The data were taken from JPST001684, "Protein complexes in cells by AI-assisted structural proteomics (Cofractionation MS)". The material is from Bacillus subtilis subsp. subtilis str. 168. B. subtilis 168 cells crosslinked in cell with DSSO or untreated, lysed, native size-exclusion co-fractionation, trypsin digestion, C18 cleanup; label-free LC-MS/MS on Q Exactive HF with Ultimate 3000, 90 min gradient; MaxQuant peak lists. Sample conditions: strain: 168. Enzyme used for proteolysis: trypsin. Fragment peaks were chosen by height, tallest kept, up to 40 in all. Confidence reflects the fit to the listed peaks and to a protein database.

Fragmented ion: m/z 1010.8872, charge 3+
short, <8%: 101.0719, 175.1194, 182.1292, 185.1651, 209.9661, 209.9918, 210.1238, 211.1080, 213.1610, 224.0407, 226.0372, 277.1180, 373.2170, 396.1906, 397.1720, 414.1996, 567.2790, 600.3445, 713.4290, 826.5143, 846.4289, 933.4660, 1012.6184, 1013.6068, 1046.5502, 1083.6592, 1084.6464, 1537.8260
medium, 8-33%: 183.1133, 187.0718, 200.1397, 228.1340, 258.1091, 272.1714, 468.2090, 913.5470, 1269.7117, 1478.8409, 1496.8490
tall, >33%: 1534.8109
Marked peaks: {"185.1651": "internal IV-CO", "213.1610": "internal IV", "1269.7117": "b24-NH3²⁺", "1478.8409": "b14-H2O", "1496.8490": "b14", "1534.8109": "y15"}
Assignment: HNSGLLIFAIIVAFVIPEVFSVGMGNASK (prob. 0.45)